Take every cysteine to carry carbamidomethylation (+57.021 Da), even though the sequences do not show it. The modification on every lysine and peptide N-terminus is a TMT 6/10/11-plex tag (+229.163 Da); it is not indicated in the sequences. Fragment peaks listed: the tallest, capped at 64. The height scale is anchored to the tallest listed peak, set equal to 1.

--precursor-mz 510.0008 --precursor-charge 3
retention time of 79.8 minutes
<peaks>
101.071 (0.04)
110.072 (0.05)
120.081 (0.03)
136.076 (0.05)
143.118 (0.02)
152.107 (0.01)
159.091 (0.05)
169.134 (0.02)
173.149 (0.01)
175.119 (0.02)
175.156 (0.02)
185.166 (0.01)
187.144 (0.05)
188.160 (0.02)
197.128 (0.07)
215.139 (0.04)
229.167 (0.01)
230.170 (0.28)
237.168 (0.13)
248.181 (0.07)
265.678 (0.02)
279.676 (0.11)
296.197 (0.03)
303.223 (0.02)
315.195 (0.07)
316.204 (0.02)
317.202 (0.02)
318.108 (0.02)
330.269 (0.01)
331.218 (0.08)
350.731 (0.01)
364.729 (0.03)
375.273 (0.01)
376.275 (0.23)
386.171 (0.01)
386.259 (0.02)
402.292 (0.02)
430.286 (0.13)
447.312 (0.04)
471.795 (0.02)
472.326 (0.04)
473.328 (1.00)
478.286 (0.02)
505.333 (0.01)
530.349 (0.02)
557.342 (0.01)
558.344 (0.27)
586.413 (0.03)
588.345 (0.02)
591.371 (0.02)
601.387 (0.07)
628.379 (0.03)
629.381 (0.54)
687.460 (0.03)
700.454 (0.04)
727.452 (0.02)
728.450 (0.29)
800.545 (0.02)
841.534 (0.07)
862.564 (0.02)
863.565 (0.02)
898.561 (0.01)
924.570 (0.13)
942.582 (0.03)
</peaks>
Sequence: TVQAVLTIPK
Certainty: secure, 99%
Modifications: only the fixed ones | Monoisotopic mass: 1526.9802 Da | Matched intensity: 78% | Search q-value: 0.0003 | Observed mass: 1526.981 Da | Order not fixed by the main ion series: none
Matched peaks:
- Q immonium, 101.071
- int(LT-CO), 187.144
- int(LT-H2O), 197.128
- int(LT), 215.139
- whole tag, 230.170
- y2++, 237.168
- a1, 303.223
- b1, 331.218
- y1, 376.275
- a2, 402.292
- b2, 430.286
- y2, 473.328
- a3, 530.349
- b3, 558.344
- y3, 586.413
- a4, 601.387
- b4, 629.381
- y4, 687.460
- a5, 700.454
- b5, 728.450
- y5, 800.545
- b6, 841.534
- b7-H2O, 924.570
- b7, 942.582

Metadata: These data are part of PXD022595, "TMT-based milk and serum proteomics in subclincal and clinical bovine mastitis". The sample analysed here came from Bos taurus. The sample: material: serum. Digested with trypsin. Instrument for these spectra: Q Exactive.